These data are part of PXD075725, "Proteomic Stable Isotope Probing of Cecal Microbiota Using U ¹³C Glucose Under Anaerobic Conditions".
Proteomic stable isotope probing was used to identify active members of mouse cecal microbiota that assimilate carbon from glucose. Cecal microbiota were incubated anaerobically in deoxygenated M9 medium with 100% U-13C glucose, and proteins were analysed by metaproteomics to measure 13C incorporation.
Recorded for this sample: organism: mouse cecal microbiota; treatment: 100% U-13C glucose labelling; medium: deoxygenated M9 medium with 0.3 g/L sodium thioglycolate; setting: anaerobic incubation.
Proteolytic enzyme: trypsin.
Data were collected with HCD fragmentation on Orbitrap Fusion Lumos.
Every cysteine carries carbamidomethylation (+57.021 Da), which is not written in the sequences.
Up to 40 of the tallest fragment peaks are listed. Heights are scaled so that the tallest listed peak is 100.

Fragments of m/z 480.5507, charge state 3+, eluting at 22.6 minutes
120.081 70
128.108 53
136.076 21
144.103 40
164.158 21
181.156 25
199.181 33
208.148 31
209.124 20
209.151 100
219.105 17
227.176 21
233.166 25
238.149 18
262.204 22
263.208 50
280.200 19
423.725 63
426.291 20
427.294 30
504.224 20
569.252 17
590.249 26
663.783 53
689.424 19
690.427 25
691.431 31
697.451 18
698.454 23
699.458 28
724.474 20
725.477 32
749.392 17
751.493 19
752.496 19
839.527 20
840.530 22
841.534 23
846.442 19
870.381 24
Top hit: IFGDHSDVYACR
Chance of being right: 0.85
Other candidates: something else (0.15)
Mods: only the fixed ones; Chemical formula: C62H90N18O20S; Monoisotopic mass: 1438.6299 Da; Intensity explained: 22%; Bonds covered: 5 of 11; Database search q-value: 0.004; Observed mass: 1438.630 Da; Order not fixed by the main ion series: G3-D4, S6-V8, Y9-R12
Assignments:
| m/z | ion |
|---|---|
| 120.08 | F immonium |
| 136.08 | Y immonium |
| 233.17 | a2 |
| 504.22 | y8++ |
| 569.25 | y4 |
| 590.25 | y10++ |
| 663.78 | y11++ |
| 870.38 | y7 |